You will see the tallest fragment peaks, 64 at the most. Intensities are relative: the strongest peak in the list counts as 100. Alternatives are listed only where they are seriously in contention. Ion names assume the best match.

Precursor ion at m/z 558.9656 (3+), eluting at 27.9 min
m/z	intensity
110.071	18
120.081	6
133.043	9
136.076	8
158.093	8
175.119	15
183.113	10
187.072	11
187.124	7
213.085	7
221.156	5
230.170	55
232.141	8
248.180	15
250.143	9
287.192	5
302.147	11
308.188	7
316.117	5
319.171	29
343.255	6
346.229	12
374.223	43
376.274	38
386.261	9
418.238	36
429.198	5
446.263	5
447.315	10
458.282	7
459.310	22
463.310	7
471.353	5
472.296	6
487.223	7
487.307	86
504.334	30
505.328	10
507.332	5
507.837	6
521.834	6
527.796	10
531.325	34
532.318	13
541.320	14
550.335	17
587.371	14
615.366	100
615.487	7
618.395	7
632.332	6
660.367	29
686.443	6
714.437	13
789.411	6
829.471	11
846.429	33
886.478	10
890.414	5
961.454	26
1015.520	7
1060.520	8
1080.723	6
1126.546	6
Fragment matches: y1 +R at 175.119, y2 +G at 232.141, y3 +S at 319.171, y4 +V at 418.238, y5 +L at 531.325, y6 +E at 660.367, y7 +E at 789.411, y8 +G at 846.429, y9 +D at 961.454, y10 +V at 1060.520, b1 +[+229.1629]-G at 287.192, b2 +S at 374.223, b3 +I at 487.307, b4 +Q at 615.366, b5 +V at 714.437, b6 +D at 829.471, b7 +G at 886.478, b8 +E at 1015.520, y1-NH3 at 158.093, y3-NH3 at 302.147, b9-H2O at 1126.546, a2 at 346.229, a3 at 459.310, a4 at 587.371, a5 at 686.443, internal-GE at 187.072, internal-GEEL at 429.198, cleaved tag at 230.170
Plausible peptides:
  [+229.1629]-GSIQVDGEELVSGR: confident, 99%
Monoisotopic mass: 1673.8787 Da
Precursor mass error: -2.2 ppm
Intensity explained: 65%
Cleavages seen: 13 of 13
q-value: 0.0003
Source protein: Basement membrane-specific heparan sulfate proteoglycan core protein (HSPG2, P98160)
Position in protein: 4305-4318
Organism: Homo sapiens
Precursor neutral mass: 1673.875 Da
Order not shown by the fragments: none

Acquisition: This sample is of Homo sapiens origin. Protein digestion was performed with trypsin. Setup: Orbitrap Exploris 480, HCD.